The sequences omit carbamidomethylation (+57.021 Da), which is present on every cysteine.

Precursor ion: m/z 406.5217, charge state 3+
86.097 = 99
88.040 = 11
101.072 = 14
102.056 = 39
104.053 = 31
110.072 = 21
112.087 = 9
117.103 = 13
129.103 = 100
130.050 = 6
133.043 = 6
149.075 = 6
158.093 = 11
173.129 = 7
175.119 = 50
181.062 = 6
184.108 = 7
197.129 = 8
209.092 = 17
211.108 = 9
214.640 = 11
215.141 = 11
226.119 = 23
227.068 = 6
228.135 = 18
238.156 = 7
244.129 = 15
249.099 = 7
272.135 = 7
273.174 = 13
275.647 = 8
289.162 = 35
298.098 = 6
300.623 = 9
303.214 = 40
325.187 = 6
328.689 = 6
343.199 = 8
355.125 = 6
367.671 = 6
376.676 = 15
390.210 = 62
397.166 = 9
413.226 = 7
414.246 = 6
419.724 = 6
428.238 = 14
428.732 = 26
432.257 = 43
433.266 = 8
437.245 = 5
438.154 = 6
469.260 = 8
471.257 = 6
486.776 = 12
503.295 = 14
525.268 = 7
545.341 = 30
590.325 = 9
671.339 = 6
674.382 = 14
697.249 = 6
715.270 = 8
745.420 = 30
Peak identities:
y1 +R: 175.119
y3 +GG: 289.162
y4 +T: 390.210
y5 +L: 503.295
y6 +S: 590.325
b3 +MQH: 397.166
b6 +CAS: 715.270
y1-NH3: 158.093
y3-NH3: 272.135
b6-H2O: 697.249
immonium L/I: 86.097
immonium Q: 101.072
immonium M: 104.053
immonium H: 110.072
immonium R-NH3: 112.087
immonium C(cam): 133.043
Candidates, best first:
1. MQHCASLTGGR [99%]
Modifications: only the fixed ones
Monoisotopic mass: 1216.5441 Da
Error: -0.7 ppm
Matched intensity: 36%
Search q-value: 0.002
From protein: Tryptophan synthase beta chain (trpB, A1B8L3)
Taxon: Paracoccus denitrificans
Stretches of unproven order: M1-H3, C4-A5

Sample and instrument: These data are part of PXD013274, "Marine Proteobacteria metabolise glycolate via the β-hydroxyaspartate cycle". Sampled organism(s): Paracoccus denitrificans PD1222. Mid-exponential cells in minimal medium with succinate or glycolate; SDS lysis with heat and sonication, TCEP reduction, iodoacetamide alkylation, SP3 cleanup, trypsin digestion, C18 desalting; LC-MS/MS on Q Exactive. The sample: strain: PD1222; material: cells; time: mid-exponential phase; extract: SDS lysate, tryptic peptides (SP3). Proteolysis: trypsin. Run on Q Exactive.